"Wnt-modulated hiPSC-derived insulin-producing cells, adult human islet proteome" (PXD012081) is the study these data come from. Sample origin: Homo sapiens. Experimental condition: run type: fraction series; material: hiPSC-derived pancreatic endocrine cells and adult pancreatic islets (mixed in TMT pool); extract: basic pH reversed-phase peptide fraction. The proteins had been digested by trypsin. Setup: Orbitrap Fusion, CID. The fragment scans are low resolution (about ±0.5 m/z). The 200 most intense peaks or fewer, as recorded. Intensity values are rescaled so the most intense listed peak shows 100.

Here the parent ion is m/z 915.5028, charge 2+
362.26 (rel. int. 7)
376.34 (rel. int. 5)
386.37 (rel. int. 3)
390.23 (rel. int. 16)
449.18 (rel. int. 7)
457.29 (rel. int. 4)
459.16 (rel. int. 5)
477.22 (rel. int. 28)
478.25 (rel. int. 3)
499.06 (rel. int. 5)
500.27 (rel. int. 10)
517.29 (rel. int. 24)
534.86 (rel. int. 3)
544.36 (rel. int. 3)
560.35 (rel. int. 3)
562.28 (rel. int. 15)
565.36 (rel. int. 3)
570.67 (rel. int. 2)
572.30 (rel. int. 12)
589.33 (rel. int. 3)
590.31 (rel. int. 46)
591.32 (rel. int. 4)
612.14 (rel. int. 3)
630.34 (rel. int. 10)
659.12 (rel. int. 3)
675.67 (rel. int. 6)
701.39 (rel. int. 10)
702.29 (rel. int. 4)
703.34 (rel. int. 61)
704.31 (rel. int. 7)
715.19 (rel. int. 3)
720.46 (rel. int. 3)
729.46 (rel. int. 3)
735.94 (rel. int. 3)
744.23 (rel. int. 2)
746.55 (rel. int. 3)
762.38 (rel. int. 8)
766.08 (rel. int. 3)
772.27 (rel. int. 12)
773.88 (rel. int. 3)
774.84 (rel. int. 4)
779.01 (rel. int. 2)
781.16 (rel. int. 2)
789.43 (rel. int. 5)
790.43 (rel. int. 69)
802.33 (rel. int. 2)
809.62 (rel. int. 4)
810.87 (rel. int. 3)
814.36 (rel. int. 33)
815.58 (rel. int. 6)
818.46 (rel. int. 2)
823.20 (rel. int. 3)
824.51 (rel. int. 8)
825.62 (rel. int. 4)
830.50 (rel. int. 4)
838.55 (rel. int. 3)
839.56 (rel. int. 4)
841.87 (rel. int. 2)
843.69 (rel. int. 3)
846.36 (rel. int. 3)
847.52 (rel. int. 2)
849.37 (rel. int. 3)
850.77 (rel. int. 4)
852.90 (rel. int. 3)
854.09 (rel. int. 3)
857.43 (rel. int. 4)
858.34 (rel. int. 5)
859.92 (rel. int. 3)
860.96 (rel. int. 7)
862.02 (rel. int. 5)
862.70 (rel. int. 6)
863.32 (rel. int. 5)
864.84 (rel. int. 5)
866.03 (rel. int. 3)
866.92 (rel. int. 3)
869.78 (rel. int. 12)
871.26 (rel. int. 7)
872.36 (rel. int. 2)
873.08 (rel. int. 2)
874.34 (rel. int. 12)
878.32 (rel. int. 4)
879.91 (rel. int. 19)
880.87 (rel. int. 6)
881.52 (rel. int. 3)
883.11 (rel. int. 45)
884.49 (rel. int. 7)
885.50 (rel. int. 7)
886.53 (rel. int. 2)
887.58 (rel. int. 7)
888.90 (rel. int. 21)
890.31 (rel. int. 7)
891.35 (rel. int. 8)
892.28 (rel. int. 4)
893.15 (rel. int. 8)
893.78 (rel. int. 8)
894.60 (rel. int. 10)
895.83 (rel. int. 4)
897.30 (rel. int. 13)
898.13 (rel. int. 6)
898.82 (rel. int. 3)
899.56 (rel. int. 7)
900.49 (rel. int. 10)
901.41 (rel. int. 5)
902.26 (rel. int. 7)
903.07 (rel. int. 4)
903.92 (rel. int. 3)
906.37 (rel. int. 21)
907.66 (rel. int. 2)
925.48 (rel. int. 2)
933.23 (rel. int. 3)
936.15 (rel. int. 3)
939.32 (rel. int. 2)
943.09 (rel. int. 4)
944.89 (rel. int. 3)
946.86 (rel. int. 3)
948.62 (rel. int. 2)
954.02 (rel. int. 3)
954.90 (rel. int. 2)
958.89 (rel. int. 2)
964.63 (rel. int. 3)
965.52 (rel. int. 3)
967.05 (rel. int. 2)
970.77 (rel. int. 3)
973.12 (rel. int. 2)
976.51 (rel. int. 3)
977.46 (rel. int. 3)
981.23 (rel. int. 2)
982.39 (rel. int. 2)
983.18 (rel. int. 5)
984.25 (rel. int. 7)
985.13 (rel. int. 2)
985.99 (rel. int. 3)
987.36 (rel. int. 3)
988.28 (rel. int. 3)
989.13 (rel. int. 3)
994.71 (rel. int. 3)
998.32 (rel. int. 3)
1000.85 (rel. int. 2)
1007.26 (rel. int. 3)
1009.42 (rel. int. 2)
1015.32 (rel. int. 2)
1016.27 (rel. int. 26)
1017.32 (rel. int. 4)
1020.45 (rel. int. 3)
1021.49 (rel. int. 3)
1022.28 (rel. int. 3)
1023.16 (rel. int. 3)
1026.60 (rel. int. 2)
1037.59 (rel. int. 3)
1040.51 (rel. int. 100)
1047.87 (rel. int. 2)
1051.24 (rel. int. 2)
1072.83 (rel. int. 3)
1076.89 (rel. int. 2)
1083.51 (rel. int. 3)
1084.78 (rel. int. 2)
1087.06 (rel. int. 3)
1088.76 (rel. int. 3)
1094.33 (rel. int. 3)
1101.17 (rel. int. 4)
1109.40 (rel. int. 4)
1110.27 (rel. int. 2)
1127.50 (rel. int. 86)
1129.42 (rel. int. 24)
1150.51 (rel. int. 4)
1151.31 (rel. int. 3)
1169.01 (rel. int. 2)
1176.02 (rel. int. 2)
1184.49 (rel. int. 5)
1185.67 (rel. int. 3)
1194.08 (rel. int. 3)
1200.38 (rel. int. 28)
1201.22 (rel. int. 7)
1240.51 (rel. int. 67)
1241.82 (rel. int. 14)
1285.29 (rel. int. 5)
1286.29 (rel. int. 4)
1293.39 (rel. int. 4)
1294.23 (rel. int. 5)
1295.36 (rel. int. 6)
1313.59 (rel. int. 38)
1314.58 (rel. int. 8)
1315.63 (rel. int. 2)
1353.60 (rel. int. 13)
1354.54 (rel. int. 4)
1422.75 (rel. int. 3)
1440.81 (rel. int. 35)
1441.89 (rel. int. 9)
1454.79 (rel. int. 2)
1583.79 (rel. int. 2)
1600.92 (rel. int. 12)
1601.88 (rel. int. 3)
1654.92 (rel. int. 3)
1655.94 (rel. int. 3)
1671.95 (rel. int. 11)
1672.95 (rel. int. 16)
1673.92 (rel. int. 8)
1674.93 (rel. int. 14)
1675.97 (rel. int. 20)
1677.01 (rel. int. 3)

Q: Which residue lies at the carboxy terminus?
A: Arginine, symbol R.

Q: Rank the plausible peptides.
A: {"(tmt)-C(cam)SILSPELALPTGSR": "99%"}

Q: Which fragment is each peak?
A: 390.23 = b1, 449.18 = a2, 459.16 = b2-H2O, 477.22 = b2, 478.25 = b2 iso1, 500.27 = y5-NH3, 517.29 = y5, 562.28 = a3, 572.30 = b3-H2O, 590.31 = b3, 591.32 = b3 iso1, 630.34 = y6, 701.39 = y7, 702.29 = y7 iso1, 703.34 = b4, 704.31 = b4 iso1, 762.38 = a5, 772.27 = b5-H2O, 790.43 = b5, 814.36 = y8, 906.37 = precursor-H2O 2+, 925.48 = y9-H2O, 1016.27 = b7, 1017.32 = b7 iso1, 1040.51 = y10, 1127.50 = y11, 1129.42 = b8, 1200.38 = b9, 1201.22 = b9 iso1, 1240.51 = y12, 1313.59 = b10, 1314.58 = b10 iso1, 1353.60 = y13, 1354.54 = y13 iso1, 1422.75 = y14-H2O, 1440.81 = y14, 1441.89 = y14 iso1, 1655.94 = b14

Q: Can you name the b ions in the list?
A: b1, b2, b3, b4, b5, b7, b8, b9, b10 and b14.

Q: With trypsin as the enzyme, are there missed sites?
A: No site was missed.

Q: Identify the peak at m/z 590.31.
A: At m/z 590.31: b3, corresponding to the first 3 residues (CSI), charge 1+.